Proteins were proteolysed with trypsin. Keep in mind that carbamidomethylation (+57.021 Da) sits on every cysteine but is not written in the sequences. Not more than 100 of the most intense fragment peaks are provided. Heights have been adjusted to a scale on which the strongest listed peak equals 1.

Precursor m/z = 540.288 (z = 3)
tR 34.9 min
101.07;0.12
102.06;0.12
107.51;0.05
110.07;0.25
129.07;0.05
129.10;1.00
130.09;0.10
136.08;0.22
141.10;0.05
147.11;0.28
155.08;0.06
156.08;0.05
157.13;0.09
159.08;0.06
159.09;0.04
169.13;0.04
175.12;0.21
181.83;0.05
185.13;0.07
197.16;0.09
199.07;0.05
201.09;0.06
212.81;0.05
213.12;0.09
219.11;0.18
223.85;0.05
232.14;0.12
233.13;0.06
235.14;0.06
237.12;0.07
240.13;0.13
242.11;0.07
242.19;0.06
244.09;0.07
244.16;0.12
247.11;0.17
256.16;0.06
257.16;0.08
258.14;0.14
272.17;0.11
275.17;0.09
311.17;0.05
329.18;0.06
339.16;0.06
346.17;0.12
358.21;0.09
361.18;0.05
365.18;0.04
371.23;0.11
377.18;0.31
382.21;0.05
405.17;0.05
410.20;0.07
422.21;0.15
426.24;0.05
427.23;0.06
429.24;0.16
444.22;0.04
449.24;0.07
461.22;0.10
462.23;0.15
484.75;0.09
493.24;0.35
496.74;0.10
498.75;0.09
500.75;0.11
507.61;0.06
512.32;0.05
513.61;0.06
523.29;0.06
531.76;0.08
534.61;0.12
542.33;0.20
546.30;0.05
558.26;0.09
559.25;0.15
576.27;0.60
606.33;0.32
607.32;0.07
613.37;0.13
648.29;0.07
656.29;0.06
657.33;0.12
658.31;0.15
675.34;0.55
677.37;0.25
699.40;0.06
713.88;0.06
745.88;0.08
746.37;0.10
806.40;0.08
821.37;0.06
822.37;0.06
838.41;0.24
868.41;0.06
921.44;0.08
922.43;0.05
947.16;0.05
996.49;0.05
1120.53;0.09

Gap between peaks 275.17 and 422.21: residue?
Difference 147.04, in line with methionine (M) with oxidation (residue mass 147.04).

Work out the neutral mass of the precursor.
1617.842 Da, where the mass equals 3 times (m/z − 1.00728).

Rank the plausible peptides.
KLEKAENEALAM[+15.9949]QK (confident, 99%)

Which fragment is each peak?
101.07	imm. Q
102.06	imm. E
129.10	y1-H2O
130.09	y1-NH3
147.11	y1
242.19	b2
256.16	internal-ALA
257.16	y2-H2O
258.14	y2-NH3
275.17	y2
311.17	internal-EKA-H2O
329.18	internal-EKA
358.21	y3-CH4SO
371.23	b3
422.21	y3
429.24	y4-CH4SO
493.24	y4
498.75	b9-NH3++
534.61	prec-NH3+++
542.33	y5-CH4SO
606.33	y5
613.37	y6-CH4SO
677.37	y6
699.40	b6
713.88	y13-CH4SO++
745.88	y13++
806.40	y7
1120.53	y10

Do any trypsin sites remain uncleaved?
The count is 2, after K1 and K4.

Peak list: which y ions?
y1, y2, y3, y4, y5, y6, y7, y10 and y13.

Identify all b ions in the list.
b2, b3 and b6.